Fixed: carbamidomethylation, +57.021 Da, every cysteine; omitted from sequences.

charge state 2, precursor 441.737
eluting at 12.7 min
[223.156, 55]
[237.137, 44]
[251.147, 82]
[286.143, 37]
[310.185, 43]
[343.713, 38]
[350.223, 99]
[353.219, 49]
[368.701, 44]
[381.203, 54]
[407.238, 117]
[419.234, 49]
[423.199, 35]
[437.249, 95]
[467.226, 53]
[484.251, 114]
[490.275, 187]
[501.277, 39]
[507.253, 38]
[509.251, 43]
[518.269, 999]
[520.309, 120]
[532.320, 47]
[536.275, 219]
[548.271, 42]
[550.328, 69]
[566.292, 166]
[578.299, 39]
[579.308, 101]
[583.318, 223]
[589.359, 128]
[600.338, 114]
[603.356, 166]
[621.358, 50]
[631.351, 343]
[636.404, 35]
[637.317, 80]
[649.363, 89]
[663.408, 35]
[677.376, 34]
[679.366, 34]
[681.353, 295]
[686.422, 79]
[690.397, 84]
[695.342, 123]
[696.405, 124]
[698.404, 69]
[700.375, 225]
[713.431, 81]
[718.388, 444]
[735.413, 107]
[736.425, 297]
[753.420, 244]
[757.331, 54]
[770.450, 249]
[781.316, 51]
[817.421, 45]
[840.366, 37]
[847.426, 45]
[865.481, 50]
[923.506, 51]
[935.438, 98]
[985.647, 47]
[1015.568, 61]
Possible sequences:
1. EGLVHISQ (confident)
PTMs: none
Chemical formula: C38H63N11O13
Explained intensity: 48%
Cleavages seen: 7 of 7
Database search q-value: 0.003
Measured neutral mass: 881.459 Da
Specificity: one end was not made by the enzyme
Order not shown by the fragments: none
What each peak is: 484.251 y4; 583.318 y5; 696.405 y6; 753.420 y7; 536.275 b5; 649.363 b6; 368.701 b7(2+); 467.226 y4-NH3; 566.292 y5-NH3; 679.366 y6-NH3; 735.413 y7-H2O; 518.269 b5-H2O; 631.351 b6-H2O; 718.388 b7-H2O; 223.156 int. HI-CO; 251.147 int. HI; 407.238 int. GLVH; 437.249 int. VHIS

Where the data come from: The digest was prepared with trypsin. MS instrument: timsTOF Pro.